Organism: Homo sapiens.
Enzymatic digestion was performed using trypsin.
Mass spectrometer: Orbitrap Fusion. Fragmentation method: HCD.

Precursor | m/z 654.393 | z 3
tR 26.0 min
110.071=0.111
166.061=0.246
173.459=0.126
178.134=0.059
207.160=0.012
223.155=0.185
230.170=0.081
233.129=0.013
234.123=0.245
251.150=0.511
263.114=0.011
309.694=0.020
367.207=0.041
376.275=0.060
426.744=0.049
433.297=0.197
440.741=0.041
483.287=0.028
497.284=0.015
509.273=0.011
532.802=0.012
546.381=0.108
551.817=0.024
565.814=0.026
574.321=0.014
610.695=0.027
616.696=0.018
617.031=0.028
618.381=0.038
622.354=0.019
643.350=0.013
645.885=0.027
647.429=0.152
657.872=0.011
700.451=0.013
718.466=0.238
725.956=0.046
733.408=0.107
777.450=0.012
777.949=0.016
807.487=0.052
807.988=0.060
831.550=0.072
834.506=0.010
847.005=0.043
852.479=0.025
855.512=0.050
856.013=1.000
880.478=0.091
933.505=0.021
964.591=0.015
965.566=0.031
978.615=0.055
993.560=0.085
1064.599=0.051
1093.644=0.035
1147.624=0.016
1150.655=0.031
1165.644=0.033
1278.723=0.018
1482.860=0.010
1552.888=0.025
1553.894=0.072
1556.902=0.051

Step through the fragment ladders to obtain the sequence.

The precursor has m/z 654.393 and charge 3+, which gives a neutral mass of 1960.157 Da.

The y-ion series, read from the C-terminus, with a start of 19.018 (water plus a proton):
y1 376.275: +357.257 = K(+229.16)
y2 433.297: +57.022 = G
y3 546.381: +113.084 = L/I
y4 647.429: +101.048 = T
y5 718.466: +71.037 = A
y6 831.550: +113.084 = L/I
y7 978.615: +147.065 = F
y8 1093.644: +115.029 = D
Last y -> MH+ (whole peptide): 867.52 = an open gap

Result: [867.52 Da]DFLATLGK(+229.16), incomplete where a mass is shown. L stands for leucine or isoleucine, which have the same mass.

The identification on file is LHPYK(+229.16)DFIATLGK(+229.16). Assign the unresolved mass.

LHPYK(+229.16) weighs 867.517, for the gap of 867.52.
The peptide's calculated mass is 1960.155 Da.

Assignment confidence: 99%
Marked peaks: 110.071 is Imm-H, 223.155 is a(2), 230.170 is whole tag, 251.150 is b(2), 376.275 is y(1), 433.297 is y(2), 546.381 is y(3), 565.814 is b(7)^2, 616.696 is y(12)^3, 617.031 is y(12)^3 iso1, 618.381 is internal-PYK(+229.16), 622.354 is b(8)^2, 647.429 is y(4), 657.872 is b(9)^2, 700.451 is y(5)-H2O, 718.466 is y(5), 725.956 is y(9)^2, 733.408 is internal-PYK(+229.16)D, 807.487 is y(10)^2, 807.988 is y(10)^2 iso1, 831.550 is y(6), 847.005 is y(11)-H2O^2, 856.013 is y(11)^2, 880.478 is internal-PYK(+229.16)DF, 978.615 is y(7), 993.560 is internal-PYK(+229.16)DFI, 1093.644 is y(8)